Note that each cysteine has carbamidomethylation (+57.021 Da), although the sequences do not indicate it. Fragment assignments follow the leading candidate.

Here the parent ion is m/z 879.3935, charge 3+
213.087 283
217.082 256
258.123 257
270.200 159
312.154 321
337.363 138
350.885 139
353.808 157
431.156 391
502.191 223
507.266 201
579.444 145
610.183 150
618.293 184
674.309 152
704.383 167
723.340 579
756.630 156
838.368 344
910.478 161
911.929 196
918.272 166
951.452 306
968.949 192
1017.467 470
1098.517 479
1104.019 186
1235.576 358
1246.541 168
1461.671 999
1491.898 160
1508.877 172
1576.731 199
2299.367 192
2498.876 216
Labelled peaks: int(PD) at 213.087, a2 at 217.082, int(WA) at 258.123, int(PDV) at 312.154, b3 at 431.156, b4 at 502.191, y4 at 507.266, y10++ at 618.293, y6 at 723.340, y7 at 838.368, y8 at 951.452, y16++ at 968.949, y17++ at 1017.467, y9 at 1098.517, y10 at 1235.576, y12 at 1461.671
Best candidate: DEWATPDVFNPEHFLDSEGQFR
How sure: near certain
Not ruled out: none close
Modified residues: none
Calculated monoisotopic mass: 2635.1615 Da
Error: -1.1 ppm
Intensity explained: 65%
Bonds covered: 11 of 21
From protein: Cytochrome P450, family 2, subfamily AD, polypeptide 3 (LOC115592005, A0A671VXF0)
Position in protein: 404-425

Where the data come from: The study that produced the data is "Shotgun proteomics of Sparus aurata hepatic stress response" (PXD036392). The sample was obtained from Sparus aurata. Conditions of this sample: material: liver; trial: overcrowding; time: 54 days. Protease used: trypsin. Instrument = Q Exactive.